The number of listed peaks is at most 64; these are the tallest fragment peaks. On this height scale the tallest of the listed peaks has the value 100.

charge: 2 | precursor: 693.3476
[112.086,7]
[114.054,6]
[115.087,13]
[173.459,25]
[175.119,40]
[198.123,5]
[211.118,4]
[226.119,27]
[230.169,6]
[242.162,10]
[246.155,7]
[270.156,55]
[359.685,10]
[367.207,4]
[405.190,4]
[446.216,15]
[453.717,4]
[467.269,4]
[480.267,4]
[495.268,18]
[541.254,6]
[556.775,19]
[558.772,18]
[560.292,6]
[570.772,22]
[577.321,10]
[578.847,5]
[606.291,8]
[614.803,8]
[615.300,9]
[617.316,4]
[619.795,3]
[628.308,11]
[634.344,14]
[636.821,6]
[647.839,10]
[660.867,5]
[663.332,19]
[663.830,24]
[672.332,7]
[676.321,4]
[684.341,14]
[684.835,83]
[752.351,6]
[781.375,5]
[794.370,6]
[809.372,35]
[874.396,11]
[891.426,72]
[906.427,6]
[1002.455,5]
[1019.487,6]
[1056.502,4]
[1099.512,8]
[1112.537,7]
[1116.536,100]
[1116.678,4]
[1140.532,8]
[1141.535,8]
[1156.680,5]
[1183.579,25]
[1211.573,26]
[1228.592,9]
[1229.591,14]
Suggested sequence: (+42.01)-ARPQPC(+57.02)GPPHAR
Confidence: 0.99
Modifications: acetylation on the N-terminus and carbamidomethylation on C6
Chemical formula: C58H92N22O16S
Precursor error: +1.7 ppm
Backbone bonds with an ion: 10 of 11
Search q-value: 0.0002
From protein: Probable inactive peptidyl-prolyl cis-trans isomerase-like 6 (PPIL6, Q8IXY8)
Position in protein: 2-13
Taxon: Homo sapiens
Precursor neutral mass: 1384.681 Da
Residues the ladder does not order: P9-H10
Ion assignments: y1 = 175.119; y2 = 246.155; y4 = 480.267; y5 = 577.321; y6 = 634.344; y7 = 794.370; y8 = 891.426; y8^2 = 446.216; y9 = 1019.487; y10 = 1116.536; y10^2 = 558.772; y11^2 = 636.821; b1 = 114.054; b2 = 270.156; b3 = 367.207; b4 = 495.268; b6 = 752.351; b7 = 809.372; b7^2 = 405.190; b8 = 906.427; b8^2 = 453.717; b10 = 1140.532; b10^2 = 570.772; b11 = 1211.573; b11^2 = 606.291; y5-NH3 = 560.292; y6-NH3 = 617.316; y8-NH3 = 874.396; y9-NH3 = 1002.455; y10-NH3 = 1099.512; y11-NH3^2 = 628.308; a2 = 242.162; a4 = 467.269; a7 = 781.375; a10 = 1112.537; a11 = 1183.579; prec-H2O^2 = 684.341; prec-NH3^2 = 684.835; PQ-CO internal = 198.123; PQ internal = 226.119; immonium R-NH3 = 112.086; b10+i = 1141.535

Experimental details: Organism(s): Homo sapiens. Recorded for this sample: material: sperm from semen; clinical group: normal. Proteins were cut into peptides with trypsin. Fragment spectra were generated by HCD and measured on Orbitrap Fusion.